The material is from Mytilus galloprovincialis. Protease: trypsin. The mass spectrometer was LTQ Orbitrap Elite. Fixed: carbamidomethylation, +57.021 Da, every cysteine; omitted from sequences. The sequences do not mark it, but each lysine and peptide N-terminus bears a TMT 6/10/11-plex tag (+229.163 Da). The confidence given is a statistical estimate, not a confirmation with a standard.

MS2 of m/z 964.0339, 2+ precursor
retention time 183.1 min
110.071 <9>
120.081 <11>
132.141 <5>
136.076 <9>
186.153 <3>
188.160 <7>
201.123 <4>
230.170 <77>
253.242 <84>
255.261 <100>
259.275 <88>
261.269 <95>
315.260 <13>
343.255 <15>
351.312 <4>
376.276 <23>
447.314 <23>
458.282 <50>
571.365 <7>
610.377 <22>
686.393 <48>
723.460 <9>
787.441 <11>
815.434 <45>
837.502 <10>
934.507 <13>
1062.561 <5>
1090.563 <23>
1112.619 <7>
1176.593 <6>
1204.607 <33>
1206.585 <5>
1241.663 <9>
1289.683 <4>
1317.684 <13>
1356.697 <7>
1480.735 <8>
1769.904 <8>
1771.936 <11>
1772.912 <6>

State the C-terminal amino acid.
Lysine, K.

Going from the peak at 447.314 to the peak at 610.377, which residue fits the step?
The difference is 163.063, which corresponds to tyrosine (Y), residue mass 163.063.

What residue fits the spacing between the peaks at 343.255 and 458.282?
The gap equals 115.027 and corresponds to aspartate (D), which has a residue mass of 115.027.

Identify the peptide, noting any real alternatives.
LDIDEFQNLYAK (0.99)

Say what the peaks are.
120.081: F immonium
136.076: Y immonium
230.170: cleaved tag
315.260: a(1)
343.255: b(1)
376.276: y(1)
447.314: y(2)
458.282: b(2)
571.365: b(3)
610.377: y(3)
686.393: b(4)
723.460: y(4)
787.441: a(5)
815.434: b(5)
837.502: y(5)
1062.561: a(7)
1090.563: b(7)
1204.607: b(8)
1241.663: y(8)
1317.684: b(9)
1356.697: y(9)

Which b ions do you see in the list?
b1, b2, b3, b4, b5, b7, b8 and b9.

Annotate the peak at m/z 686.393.
Ion: b(4). m/z: 686.393. Corresponds to the first 4 residues (LDID), charge 1+.

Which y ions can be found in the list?
y1, y2, y3, y4, y5, y8 and y9.

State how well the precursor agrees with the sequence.
Theoretical m/z 964.0325; mass error +1.5 ppm.